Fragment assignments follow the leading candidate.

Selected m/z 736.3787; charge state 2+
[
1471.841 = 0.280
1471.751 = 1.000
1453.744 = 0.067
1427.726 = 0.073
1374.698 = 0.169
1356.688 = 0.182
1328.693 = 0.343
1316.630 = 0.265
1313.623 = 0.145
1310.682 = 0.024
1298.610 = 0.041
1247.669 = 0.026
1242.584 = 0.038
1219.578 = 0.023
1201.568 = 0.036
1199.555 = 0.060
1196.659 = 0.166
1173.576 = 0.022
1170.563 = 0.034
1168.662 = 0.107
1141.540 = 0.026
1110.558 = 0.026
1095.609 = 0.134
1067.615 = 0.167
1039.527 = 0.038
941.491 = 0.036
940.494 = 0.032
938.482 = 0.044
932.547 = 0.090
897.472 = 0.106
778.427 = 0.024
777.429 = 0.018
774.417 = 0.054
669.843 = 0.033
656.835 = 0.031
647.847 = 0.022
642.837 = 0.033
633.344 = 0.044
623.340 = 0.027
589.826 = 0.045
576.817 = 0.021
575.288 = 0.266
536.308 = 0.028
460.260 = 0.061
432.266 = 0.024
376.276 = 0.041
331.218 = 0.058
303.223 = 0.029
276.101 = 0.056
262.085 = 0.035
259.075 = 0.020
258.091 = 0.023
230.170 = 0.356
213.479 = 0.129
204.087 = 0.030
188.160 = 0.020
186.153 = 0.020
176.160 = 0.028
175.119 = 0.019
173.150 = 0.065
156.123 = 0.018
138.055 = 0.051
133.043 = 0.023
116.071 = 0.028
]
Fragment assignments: 116.071 y1 +P, 276.101 y2 +C(cam), 897.472 y5 +K(tmt)YT, 1141.540 y7 +ED, 331.218 b1 +(tmt)-T, 460.260 b2 +E, 575.288 b3 +D, 932.547 b4 +K(tmt), 1095.609 b5 +Y, 1196.659 b6 +T, 1356.688 b7 +C(cam), 258.091 y2-H2O, 589.826 b6-H2O^2, 669.843 b7-H2O^2, 303.223 a1, 432.266 a2, 1067.615 a5, 1168.662 a6, 1328.693 a7, 1471.751 p, 133.043 imm(C(cam)), 230.170 cleaved tag
Interpretation: (tmt)-TEDK(tmt)YTC(cam)P
Assignment confidence: 0.99
Next best: none close
Mass error: -0.1 ppm
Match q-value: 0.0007
Protein match: Protein POF1B (POF1B, Q8WVV4)

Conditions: Taxon: Homo sapiens. Sample details: material: esophageal biopsy; multiplexed: Barrett's esophagus, paired adjacent normal and non-Barrett's control biopsies. Digestion enzyme: trypsin. MS used: Q Exactive HF-X. Peaks come from MaxQuant's processed lists, in which most multiply charged fragments are given as 1+.